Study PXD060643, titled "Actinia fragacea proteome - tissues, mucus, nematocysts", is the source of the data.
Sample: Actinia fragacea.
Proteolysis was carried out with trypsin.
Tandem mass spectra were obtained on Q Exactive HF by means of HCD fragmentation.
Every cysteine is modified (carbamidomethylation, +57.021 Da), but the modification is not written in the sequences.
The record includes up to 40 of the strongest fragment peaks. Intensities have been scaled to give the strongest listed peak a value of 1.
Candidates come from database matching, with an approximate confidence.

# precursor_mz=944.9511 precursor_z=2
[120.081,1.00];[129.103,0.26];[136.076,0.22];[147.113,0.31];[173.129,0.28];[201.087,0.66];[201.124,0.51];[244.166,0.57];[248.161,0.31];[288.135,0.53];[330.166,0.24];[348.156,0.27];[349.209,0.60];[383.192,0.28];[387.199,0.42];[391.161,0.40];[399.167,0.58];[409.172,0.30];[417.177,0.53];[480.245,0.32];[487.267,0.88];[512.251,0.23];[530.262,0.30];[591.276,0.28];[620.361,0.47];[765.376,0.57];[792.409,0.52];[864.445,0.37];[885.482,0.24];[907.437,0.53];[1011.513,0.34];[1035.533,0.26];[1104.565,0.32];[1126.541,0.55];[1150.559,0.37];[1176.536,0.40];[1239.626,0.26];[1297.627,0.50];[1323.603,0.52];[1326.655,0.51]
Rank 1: TSTSGESLDFVGDFTTPK - 90%
Mods: none | Elemental formula: C82H125N19O32 | Monoisotopic mass: 1887.8738 Da | Precursor error: +7.3 ppm | Intensity explained: 29% | Cleavages seen: 8 of 17 | Peptide ends: one end was not made by the enzyme | Order taken from the database: T1-E6, G12-T16
Peak identities: 120.081 is imm(F); 129.103 is y1-H2O; 147.113 is y1; 244.166 is y2; 330.166 is internal ESL; 765.376 is y7; 864.445 is y8; 1011.513 is y9; 1126.541 is y10; 1239.626 is y11; 1326.655 is y12